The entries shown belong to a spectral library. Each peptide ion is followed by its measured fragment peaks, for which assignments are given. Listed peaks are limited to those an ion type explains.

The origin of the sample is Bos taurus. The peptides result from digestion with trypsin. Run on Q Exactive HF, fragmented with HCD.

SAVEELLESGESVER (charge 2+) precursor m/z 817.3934
159.076	183	b2
175.119	636	y1
258.145	241	b3
358.161	152	internal VEE
490.263	134	y4
516.227	244	b5
629.311	164	b6
676.326	416	y6
763.357	683	y7
874.397	145	y8-H2O
892.398	999	y8
1005.482	863	y9
1118.564	517	y10
1247.617	355	y11
1376.656	464	y12
Assignment confidence: almost certain, 99%

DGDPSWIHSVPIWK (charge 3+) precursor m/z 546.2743
110.072	218	imm H
129.103	102	y1-H2O
130.086	107	y1-NH3
145.061	131	a2
147.113	267	y1
159.090	999	imm W
173.056	299	b2
288.081	81	b3
333.192	347	y2
433.746	58	y7(2+)
543.329	165	y4
626.843	69	y10(2+)
675.364	79	y11(2+)
729.423	109	y6
866.494	128	y7
Assignment confidence: almost certain, 99%

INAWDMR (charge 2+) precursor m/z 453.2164
158.091	162	y1-NH3
159.092	257	imm W
175.119	620	y1
200.140	82	a2
211.109	128	b2-NH3
228.136	228	b2
306.158	999	y2
421.184	239	y3
607.264	181	y4
678.298	524	y5
775.309	246	y6-NH3
792.344	579	y6
Assignment confidence: almost certain, 99%